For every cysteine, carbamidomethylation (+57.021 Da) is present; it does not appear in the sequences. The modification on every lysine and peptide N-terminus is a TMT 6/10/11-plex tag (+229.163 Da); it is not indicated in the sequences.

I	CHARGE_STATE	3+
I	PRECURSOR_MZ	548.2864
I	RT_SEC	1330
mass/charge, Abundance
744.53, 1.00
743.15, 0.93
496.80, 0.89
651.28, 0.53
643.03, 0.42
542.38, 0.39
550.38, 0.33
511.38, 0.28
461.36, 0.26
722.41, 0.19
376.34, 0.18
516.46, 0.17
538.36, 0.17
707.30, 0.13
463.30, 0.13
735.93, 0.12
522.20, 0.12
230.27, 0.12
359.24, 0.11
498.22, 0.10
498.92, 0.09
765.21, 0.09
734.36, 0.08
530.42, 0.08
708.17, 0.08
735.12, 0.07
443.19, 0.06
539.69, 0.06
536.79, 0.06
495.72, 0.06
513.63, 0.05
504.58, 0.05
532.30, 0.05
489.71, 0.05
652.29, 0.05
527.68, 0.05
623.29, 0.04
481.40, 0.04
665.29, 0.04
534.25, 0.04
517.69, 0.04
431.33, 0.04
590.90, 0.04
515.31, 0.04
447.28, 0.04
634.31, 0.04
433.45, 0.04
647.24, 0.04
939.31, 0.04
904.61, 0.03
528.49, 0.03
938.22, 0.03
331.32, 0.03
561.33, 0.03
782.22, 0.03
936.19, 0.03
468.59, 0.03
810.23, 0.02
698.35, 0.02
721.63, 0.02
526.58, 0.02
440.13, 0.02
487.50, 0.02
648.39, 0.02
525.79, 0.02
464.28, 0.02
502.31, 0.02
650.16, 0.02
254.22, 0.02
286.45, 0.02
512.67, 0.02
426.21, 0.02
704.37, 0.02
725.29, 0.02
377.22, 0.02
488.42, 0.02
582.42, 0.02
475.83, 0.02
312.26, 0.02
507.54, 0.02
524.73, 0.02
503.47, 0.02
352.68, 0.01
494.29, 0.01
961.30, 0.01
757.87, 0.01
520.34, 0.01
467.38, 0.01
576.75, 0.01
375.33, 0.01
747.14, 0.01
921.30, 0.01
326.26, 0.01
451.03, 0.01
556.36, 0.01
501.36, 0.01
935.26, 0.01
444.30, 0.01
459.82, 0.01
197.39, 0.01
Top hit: EYEGGRGDSSK (prob. 99%)
Molecular formula: C63[13C]8H113N17[15N]2O25 | Share of listed intensity explained: 46% | Source protein: FACT complex subunit SSRP1 (Ssrp1, Q08943) | Residues: 613-623
Assignments: y1 = 376.34; y2 = 463.30; y3 = 550.38; y4 = 665.29; y5 = 722.41; y8++ = 496.80; y9++ = 561.33; y10++ = 643.03; b1 = 359.24; b2 = 522.20; b3 = 651.28; b5 = 765.21; b6++ = 461.36; b7++ = 489.71; b9++ = 590.90; y3-H2O = 532.30; b8-H2O++ = 538.36; a3 = 623.29; precursor-H2O+++ = 542.38; y1 M+1 = 377.22; y2 M+1 = 464.28; b3 M+1 = 652.29

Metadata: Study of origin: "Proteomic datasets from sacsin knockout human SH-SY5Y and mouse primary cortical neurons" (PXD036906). Sample origin: Mus musculus. Peptides were generated by digestion with trypsin. Ions fragmented via CID. MS2 resolution: low (0.5 m/z tolerance).